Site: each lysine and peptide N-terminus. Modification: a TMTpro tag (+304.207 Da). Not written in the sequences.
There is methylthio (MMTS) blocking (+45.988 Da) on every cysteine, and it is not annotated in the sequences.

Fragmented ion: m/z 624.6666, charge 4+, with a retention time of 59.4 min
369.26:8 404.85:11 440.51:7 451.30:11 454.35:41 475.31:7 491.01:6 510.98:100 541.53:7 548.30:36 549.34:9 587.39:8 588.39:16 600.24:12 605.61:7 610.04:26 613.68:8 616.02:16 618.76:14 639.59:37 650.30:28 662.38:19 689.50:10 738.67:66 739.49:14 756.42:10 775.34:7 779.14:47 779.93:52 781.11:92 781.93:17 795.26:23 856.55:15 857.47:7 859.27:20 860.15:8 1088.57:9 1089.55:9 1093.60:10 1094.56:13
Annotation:
mz,ion
451.30,y1 +K
548.30,y2 +P
491.01,y3++ +K
541.53,y4++ +T
639.59,y6++ +PV
738.67,y8++ +PT
795.26,y9++ +L
587.39,y11+++ +AV
369.26,b1++ +K
404.85,b2++ +A
454.35,b3++ +V
510.98,b4++ +L
610.04,b6++ +PT
650.30,b10+++ or b7-NH3++
549.34,y2 M+1
Plausible peptides:
1. KAVLPTPVTKPK, probability 99%
Mods: only the fixed ones
Elemental formula: C92[13C]28H207N19[15N]8O27
Calculated monoisotopic mass: 2494.6357 Da
Bond coverage: 9 of 11
Organism: Homo sapiens
Precursor neutral mass: 2494.637 Da

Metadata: The specimen is from Homo sapiens. The sample: strain: neuroblastoma cell line expressing inducible ALK-BirA*; material: cells; extract: streptavidin pull-down of biotinylated proteins. Enzyme used for proteolysis: trypsin. These are CID spectra acquired on Orbitrap Fusion Lumos. Fragment m/z values are accurate only to about 0.5.